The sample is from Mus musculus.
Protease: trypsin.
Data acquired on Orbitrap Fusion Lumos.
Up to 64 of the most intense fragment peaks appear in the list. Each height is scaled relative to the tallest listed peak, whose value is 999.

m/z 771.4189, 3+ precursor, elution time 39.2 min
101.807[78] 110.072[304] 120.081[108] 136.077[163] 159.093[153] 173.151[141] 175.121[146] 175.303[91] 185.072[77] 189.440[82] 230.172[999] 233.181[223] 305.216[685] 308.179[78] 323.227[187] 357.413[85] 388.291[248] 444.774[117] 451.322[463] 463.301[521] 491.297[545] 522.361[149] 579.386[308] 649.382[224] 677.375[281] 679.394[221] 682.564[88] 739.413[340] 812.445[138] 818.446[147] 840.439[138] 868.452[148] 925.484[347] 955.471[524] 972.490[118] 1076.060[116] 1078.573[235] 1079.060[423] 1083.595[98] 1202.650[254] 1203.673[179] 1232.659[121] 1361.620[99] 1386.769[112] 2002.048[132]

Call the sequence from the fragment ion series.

The neutral mass calculated from the precursor m/z 771.4189 and charge 3+ is 2311.235 Da.

The y ladder begins at 19.018 (water plus a proton) and is read from the C-terminus:
y1 451.322: +432.304 = K(+304.21)
y2 522.361: +71.039 = A
y3 579.386: +57.025 = G
y4 739.413: +160.027 = C(+57.02)
y5 868.452: +129.039 = E
y6 925.484: +57.032 = G
Final y -> MH+: 1386.76 = an unassigned stretch

With a proton (1.007) as the starting point, the b ladder from the N-terminus reads:
b1 491.297: +490.290 = W with the terminal +304.21
b2 677.375: +186.078 = W
b3 840.439: +163.064 = Y
b4 955.471: +115.032 = D

Between the cleavages of b 955.471 and y 925.484, by the precursor mass: 432.29 = K(+304.21)

Matched peptide: [TMTpro]-WWYDK[TMTpro]GEC[Carbamidomethyl]GAK[TMTpro]. Calculated mass: 2311.224 Da.

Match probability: 0.99
Fragment assignments: 136.077: imm Y | 159.093: imm W | 305.216: intact tag | 451.322: y1 | 463.301: a1 | 491.297: b1 | 522.361: y2 | 579.386: y3 | 649.382: a2 | 677.375: b2 | 679.394: y7 2+ | 739.413: y4 | 812.445: a3 | 818.446: y9 2+ | 840.439: b3 | 868.452: y5 | 925.484: y6 | 955.471: b4